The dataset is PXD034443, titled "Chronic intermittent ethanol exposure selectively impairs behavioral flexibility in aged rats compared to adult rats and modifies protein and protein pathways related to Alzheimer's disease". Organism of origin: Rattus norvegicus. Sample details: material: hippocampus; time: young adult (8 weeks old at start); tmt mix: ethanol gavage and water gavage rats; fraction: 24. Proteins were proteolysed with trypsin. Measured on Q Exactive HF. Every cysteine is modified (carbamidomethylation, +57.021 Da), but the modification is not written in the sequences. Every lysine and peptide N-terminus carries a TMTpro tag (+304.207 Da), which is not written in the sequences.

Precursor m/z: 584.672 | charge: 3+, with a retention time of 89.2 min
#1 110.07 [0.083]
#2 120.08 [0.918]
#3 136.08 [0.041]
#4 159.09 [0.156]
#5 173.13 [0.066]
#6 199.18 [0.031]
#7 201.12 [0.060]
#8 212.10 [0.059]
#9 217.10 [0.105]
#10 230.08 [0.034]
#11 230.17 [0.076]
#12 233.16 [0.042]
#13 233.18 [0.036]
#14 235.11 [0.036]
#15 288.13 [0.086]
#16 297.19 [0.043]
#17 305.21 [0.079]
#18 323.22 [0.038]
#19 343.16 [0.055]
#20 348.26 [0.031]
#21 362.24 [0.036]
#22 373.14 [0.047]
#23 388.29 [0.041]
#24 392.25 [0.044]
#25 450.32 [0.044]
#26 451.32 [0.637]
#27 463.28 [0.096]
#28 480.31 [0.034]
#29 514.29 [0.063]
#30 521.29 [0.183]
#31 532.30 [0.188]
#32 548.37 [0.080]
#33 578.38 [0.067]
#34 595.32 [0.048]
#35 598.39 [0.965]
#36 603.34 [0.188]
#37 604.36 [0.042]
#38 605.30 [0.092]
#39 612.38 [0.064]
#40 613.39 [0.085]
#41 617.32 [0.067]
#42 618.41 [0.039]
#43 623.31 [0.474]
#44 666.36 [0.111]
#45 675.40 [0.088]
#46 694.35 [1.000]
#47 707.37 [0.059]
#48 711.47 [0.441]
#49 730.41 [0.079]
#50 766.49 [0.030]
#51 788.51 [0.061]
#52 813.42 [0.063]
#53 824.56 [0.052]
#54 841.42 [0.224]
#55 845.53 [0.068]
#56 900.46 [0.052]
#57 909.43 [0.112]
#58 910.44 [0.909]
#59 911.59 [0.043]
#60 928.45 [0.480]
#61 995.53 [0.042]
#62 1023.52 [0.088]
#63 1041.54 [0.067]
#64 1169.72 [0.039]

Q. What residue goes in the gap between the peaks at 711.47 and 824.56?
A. The peaks are 113.09 apart, matching leucine or isoleucine (L/I) with residue mass 113.08.

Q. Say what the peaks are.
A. {"451.32": "y1", "598.39": "y2", "711.47": "y3", "824.56": "y4", "911.59": "y5", "362.24": "b1", "463.28": "b2", "623.31": "b3", "694.35": "b4", "841.42": "b5", "928.45": "b6", "1041.54": "b7", "605.30": "b3-H2O", "910.44": "b6-H2O", "1023.52": "b7-H2O", "595.32": "a3", "666.36": "a4", "813.42": "a5", "900.46": "a6", "173.13": "int(SI-CO)", "201.12": "int(SI)", "217.10": "int(FS-H2O)", "235.11": "int(FS)", "120.08": "imm(F)", "305.21": "cleaved tag"}

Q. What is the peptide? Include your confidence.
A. GTCAFSILFK (prob. 99%)

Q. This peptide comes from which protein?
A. GTPase activating protein and VPS9 domains 1 (Gapvd1, A0A8I5Y674), residues 174 to 183.